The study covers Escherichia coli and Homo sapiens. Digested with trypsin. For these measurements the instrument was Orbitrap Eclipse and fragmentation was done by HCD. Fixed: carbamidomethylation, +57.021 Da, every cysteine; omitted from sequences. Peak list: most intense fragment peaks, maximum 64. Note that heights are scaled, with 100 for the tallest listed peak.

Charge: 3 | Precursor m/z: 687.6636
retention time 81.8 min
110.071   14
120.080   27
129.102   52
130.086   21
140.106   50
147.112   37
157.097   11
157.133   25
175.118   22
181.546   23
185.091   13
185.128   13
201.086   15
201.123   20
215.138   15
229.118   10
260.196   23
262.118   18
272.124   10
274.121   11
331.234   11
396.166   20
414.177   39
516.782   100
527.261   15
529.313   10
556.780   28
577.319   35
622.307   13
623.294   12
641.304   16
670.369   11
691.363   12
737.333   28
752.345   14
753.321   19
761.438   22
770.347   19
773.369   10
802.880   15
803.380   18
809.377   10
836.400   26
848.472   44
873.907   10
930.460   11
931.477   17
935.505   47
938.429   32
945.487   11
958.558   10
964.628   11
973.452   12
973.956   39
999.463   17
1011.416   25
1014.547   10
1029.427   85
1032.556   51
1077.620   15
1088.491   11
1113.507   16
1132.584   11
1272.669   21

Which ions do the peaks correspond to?
147.112 y1 +K, 260.196 y2 +I, 577.319 y5 +STE, 761.438 y6 +K[Propionyl], 848.472 y7 +S, 935.505 y8 +S, 1032.556 y9 +P, 516.782 y9^2+, 414.177 b3 +EFH, 527.261 b4 +L, 641.304 b5 +N, 770.347 b6 +E, 1029.427 b9 +SGD, 129.102 y1-H2O, 130.086 y1-NH3, 1014.547 y9-H2O, 396.166 b3-H2O, 623.294 b5-H2O, 753.321 b6-NH3, 1011.416 b9-H2O, 157.097 int. PS-CO, 185.091 int. PS, 272.124 int. PSS, 110.071 imm. H, 120.080 imm. F

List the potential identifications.
EFHLNESGDPSSK[Propionyl]STEIK
Reliability: very likely, 90%
Next best: n/a

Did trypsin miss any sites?
No site was missed.